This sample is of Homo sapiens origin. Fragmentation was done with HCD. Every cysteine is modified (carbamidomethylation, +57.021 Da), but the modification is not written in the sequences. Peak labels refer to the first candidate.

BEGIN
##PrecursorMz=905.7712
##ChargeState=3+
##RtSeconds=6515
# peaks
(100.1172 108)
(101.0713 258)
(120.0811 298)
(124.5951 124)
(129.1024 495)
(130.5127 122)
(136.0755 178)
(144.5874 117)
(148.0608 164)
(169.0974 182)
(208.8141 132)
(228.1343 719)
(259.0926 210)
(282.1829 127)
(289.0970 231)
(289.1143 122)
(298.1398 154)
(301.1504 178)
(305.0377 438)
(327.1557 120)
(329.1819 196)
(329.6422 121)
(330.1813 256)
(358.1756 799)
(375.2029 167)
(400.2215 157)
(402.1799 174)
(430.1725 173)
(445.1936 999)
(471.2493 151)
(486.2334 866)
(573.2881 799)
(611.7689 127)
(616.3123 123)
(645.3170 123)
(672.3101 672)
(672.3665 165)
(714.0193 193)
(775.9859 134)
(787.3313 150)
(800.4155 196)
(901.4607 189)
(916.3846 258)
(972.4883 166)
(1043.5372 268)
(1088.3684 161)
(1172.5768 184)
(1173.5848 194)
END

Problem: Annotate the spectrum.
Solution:
101.0713: Imm-Q
120.0811: Imm-F
148.0608: y1
169.0974: int PA
228.1343: int VQ
259.0926: y2-H2O
289.0970: int CQ
298.1398: int PAE
301.1504: int ATQ
329.1819: int TQV
330.1813: a3
358.1756: b3
375.2029: int FVQ
400.2215: int ATQV
402.1799: int LCQ
430.1725: int QWD
445.1936: y4
486.2334: b4
573.2881: y5
672.3101: b5
787.3313: b6
800.4155: y7
901.4607: y8
916.3846: b7
972.4883: y9
1043.5372: y10
1172.5768: y11
1173.5848: y11 M+1

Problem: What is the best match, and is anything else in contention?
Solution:
1. (pyro)-QFVQWDELLCQLEAATQVKPAEE: very high

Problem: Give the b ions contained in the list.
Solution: b3, b4, b5, b6 and b7.